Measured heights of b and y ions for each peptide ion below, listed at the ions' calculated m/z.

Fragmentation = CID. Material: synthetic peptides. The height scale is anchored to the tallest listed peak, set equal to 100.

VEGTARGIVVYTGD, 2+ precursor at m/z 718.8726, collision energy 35
mz[1208.627]=3 = y12
mz[1145.631]=36 = b11
mz[1050.558]=2 = y10
mz[982.568]=100 = b10
mz[979.521]=4 = y9
mz[883.500]=46 = b9
mz[823.420]=2 = y8
mz[784.431]=21 = b8
mz[671.347]=4 = b7
mz[669.338]=2 = y13^2
mz[653.314]=23 = y6
mz[652.354]=7 = b13^2
mz[623.843]=19 = b12^2
mz[614.326]=19 = b6
mz[604.817]=7 = y12^2
mz[576.306]=2 = y11^2
mz[573.319]=4 = b11^2
mz[554.246]=19 = y5
mz[525.783]=2 = y10^2
mz[491.788]=2 = b10^2
mz[458.225]=2 = b5
mz[455.177]=43 = y4
mz[442.253]=2 = b9^2
mz[387.187]=2 = b4
mz[292.114]=12 = y3
mz[229.118]=2 = b2

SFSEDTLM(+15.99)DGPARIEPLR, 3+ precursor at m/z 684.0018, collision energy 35
mz[1099.425]=1 = b10
mz[1042.403]=2 = b9
mz[908.449]=100 = y16^2
mz[864.933]=19 = y15^2
mz[833.375]=1 = b15^2
mz[800.412]=24 = y14^2
mz[780.341]=1 = b7
mz[768.854]=2 = b14^2
mz[742.898]=15 = y13^2
mz[712.312]=2 = b13^2
mz[692.374]=6 = y12^2
mz[667.257]=2 = b6
mz[635.832]=12 = y11^2
mz[627.382]=3 = y5
mz[566.209]=2 = b5
mz[562.315]=7 = y10^2
mz[514.298]=2 = y4
mz[504.801]=15 = y9^2
mz[476.290]=6 = y8^2
mz[451.182]=1 = b4
mz[392.245]=2 = y6^2
mz[385.256]=2 = y3
mz[322.140]=2 = b3
mz[235.108]=6 = b2

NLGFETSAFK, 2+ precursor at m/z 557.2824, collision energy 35
mz[967.452]=2 = b9
mz[886.430]=100 = y8
mz[829.409]=14 = y7
mz[682.341]=21 = y6
mz[662.314]=2 = b6
mz[500.261]=7 = y9^2
mz[452.250]=3 = y4
mz[443.719]=7 = y8^2
mz[432.224]=7 = b4
mz[415.208]=3 = y7^2
mz[365.218]=1 = y3
mz[294.181]=2 = y2
mz[285.156]=7 = b3
mz[228.134]=18 = b2

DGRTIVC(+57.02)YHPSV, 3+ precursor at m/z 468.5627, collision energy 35
mz[861.392]=14 = y7
mz[802.388]=1 = b7
mz[762.324]=81 = y6
mz[644.827]=31 = y11^2
mz[643.801]=100 = b11^2
mz[642.357]=73 = b6
mz[616.316]=6 = y10^2
mz[602.293]=53 = y5
mz[600.285]=4 = b10^2
mz[551.759]=27 = b9^2
mz[543.289]=79 = b5
mz[538.266]=9 = y9^2
mz[487.742]=2 = y8^2
mz[483.229]=4 = b8^2
mz[439.230]=9 = y4
mz[431.200]=57 = y7^2
mz[430.204]=20 = b4
mz[401.697]=57 = b7^2
mz[381.666]=52 = y6^2
mz[329.157]=2 = b3
mz[321.682]=44 = b6^2
mz[302.171]=16 = y3
mz[301.650]=4 = y5^2
mz[272.148]=7 = b5^2
mz[220.119]=2 = y4^2
mz[215.606]=5 = b4^2

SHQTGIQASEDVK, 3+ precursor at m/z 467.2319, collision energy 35
mz[823.406]=1 = b8
mz[776.378]=27 = y7
mz[752.369]=9 = b7
mz[648.320]=100 = y6
mz[627.291]=6 = b12^2
mz[624.310]=62 = b6
mz[588.299]=1 = y11^2
mz[577.283]=65 = y5
mz[520.244]=2 = b10^2
mz[511.226]=26 = b5
mz[490.251]=11 = y4
mz[455.723]=18 = b9^2
mz[454.204]=3 = b4
mz[445.235]=3 = y8^2
mz[412.206]=33 = b8^2
mz[388.693]=77 = y7^2
mz[376.688]=62 = b7^2
mz[361.208]=3 = y3
mz[353.157]=1 = b3
mz[324.664]=12 = y6^2
mz[312.659]=26 = b6^2
mz[289.145]=5 = y5^2
mz[246.181]=14 = y2
mz[225.098]=2 = b2
mz[147.113]=2 = y1

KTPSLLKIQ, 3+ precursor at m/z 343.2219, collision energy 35
mz[640.403]=1 = b6
mz[614.424]=4 = y5
mz[527.319]=39 = b5
mz[501.340]=100 = y4
mz[450.282]=3 = y8^2
mz[441.295]=5 = b8^2
mz[414.235]=36 = b4
mz[388.255]=50 = y3
mz[384.753]=1 = b7^2
mz[327.203]=1 = b3
mz[320.705]=22 = b6^2
mz[307.715]=20 = y5^2
mz[264.163]=10 = b5^2
mz[260.160]=4 = y2
mz[251.173]=63 = y4^2
mz[230.150]=1 = b2
mz[207.621]=12 = b4^2
mz[147.076]=3 = y1

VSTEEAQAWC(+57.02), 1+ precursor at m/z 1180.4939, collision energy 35
mz[1081.426]=5 = y9
mz[1002.453]=100 = b9
mz[994.393]=8 = y8
mz[816.373]=63 = b8
mz[745.336]=25 = b7
mz[635.261]=2 = y5
mz[617.278]=8 = b6
mz[564.224]=5 = y4
mz[546.241]=3 = b5
mz[417.198]=2 = b4
mz[365.128]=4 = y2

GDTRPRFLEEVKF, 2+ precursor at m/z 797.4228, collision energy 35
mz[1164.641]=2 = y9
mz[714.883]=15 = b12^2
mz[711.399]=100 = y11^2
mz[650.836]=1 = b11^2
mz[601.302]=1 = b10^2

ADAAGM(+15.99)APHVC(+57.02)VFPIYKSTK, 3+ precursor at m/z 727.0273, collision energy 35
mz[1054.519]=1 = y19^2
mz[997.005]=19 = y18^2
mz[983.556]=2 = y8
mz[961.487]=38 = y17^2
mz[925.968]=100 = y16^2
mz[897.458]=11 = y15^2
mz[836.488]=6 = y7
mz[823.940]=15 = y14^2
mz[788.421]=15 = y13^2
mz[701.292]=4 = b8
mz[672.297]=3 = b13^2
mz[671.365]=1 = y11^2
mz[626.351]=2 = y5
mz[604.240]=2 = b7
mz[598.763]=2 = b12^2
mz[533.202]=1 = b6
mz[492.282]=1 = y8^2
mz[418.747]=2 = y7^2
mz[329.146]=3 = b4
mz[258.108]=4 = b3

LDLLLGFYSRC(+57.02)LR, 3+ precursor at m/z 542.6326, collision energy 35
mz[756.903]=17 = y12^2
mz[699.390]=100 = y11^2
mz[691.367]=1 = y5
mz[669.847]=1 = b11^2
mz[642.848]=43 = y10^2
mz[625.392]=2 = b6
mz[604.335]=1 = y4
mz[586.306]=78 = y9^2
mz[568.370]=18 = b5
mz[529.764]=74 = y8^2
mz[501.253]=5 = y7^2
mz[455.286]=18 = b4
mz[448.234]=3 = y3
mz[427.719]=10 = y6^2
mz[346.187]=2 = y5^2
mz[342.202]=20 = b3
mz[302.671]=3 = y4^2
mz[288.203]=2 = y2
mz[229.118]=16 = b2
mz[175.119]=4 = y1

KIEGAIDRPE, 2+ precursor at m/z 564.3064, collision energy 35
mz[999.511]=51 = y9
mz[980.552]=5 = b9
mz[886.427]=100 = y8
mz[883.500]=10 = b8
mz[757.384]=64 = y7
mz[727.398]=18 = b7
mz[700.362]=10 = y6
mz[629.325]=25 = y5
mz[612.372]=8 = b6
mz[516.241]=22 = y4
mz[500.259]=11 = y9^2
mz[499.287]=23 = b5
mz[490.780]=9 = b9^2
mz[443.717]=6 = y8^2
mz[442.253]=7 = b8^2
mz[428.250]=2 = b4
mz[401.214]=29 = y3
mz[371.229]=19 = b3
mz[245.113]=11 = y2
mz[242.186]=8 = b2

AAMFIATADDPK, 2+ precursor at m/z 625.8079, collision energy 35
mz[1108.534]=6 = y10
mz[1104.503]=11 = b11
mz[1007.450]=26 = b10
mz[977.494]=29 = y9
mz[892.423]=15 = b9
mz[830.425]=48 = y8
mz[777.396]=14 = b8
mz[717.341]=100 = y7
mz[706.359]=15 = b7
mz[646.304]=56 = y6
mz[605.312]=32 = b6
mz[590.289]=3 = y11^2
mz[554.771]=39 = y10^2
mz[545.257]=35 = y5
mz[534.274]=52 = b5
mz[489.251]=11 = y9^2
mz[474.219]=24 = y4
mz[421.190]=20 = b4
mz[359.193]=11 = y3
mz[274.122]=9 = b3
mz[244.166]=21 = y2

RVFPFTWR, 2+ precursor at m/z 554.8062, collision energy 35
mz[952.504]=94 = y7
mz[934.493]=82 = b7
mz[853.436]=79 = y6
mz[748.414]=100 = b6
mz[706.367]=68 = y5
mz[647.366]=51 = b5
mz[609.314]=8 = y4
mz[500.298]=7 = b4
mz[476.756]=3 = y7^2
mz[467.750]=3 = b7^2
mz[462.246]=7 = y3
mz[427.221]=13 = y6^2
mz[403.245]=50 = b3
mz[374.711]=3 = b6^2
mz[361.198]=12 = y2
mz[353.687]=7 = y5^2
mz[256.177]=10 = b2
mz[250.653]=1 = b4^2
mz[175.119]=31 = y1